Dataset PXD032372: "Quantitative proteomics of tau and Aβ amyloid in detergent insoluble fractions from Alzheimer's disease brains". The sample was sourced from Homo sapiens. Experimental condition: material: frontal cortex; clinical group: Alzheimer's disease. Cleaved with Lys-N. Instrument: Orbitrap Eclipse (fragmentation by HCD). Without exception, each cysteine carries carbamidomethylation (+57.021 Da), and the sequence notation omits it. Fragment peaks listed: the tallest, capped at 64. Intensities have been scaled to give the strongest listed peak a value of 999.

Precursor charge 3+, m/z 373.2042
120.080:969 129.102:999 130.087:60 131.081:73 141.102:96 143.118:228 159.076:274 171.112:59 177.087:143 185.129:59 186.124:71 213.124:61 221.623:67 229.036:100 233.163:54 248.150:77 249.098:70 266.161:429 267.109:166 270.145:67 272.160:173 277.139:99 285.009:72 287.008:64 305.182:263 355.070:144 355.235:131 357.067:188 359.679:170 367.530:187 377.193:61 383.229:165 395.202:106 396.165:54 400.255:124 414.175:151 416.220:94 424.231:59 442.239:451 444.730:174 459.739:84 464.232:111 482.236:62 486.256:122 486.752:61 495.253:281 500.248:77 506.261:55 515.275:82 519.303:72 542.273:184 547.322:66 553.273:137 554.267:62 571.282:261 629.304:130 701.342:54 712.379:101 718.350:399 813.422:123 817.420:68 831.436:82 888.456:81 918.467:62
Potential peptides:
1. KTGLFEHKSA: 99%
PTMs: none
Calculated mass: 1116.5928 Da
Precursor mass error: -1.8 ppm
Bond coverage: 8 of 9
Protein match: Ankyrin-2 (ANK2, Q01484)
Protein positions: 2007-2016
Observed mass: 1116.591 Da
Explained peaks: 120.08: F immonium | 143.12: internal-GL-28 | 159.08: y2-18 | 171.11: internal-GL | 177.09: y2 | 213.12: b2-17 | 221.62: y4^2 | 249.10: internal-EH-18 | 266.16: internal-HK | 267.11: internal-EH | 270.15: b3-17 | 272.16: internal-TGL | 277.14: y5-18^2 | 305.18: y3 | 359.68: y6^2 | 367.53: precursor-17^3 | 377.19: internal-EHK-18 | 383.23: b4-17 | 395.20: internal-EHK | 396.17: internal-FEH-18 | 400.26: b4 | 414.18: internal-FEH | 416.22: y7^2 | 424.23: y4-18 | 442.24: y4 | 444.73: y8^2 | 482.24: internal-EHKS | 495.25: y9^2 | 506.26: b9-17^2 | 542.27: internal-FEHK | 547.32: b5 | 553.27: y5-18 | 571.28: y5 | 718.35: y6 | 813.42: b7 | 831.44: y7 | 888.46: y8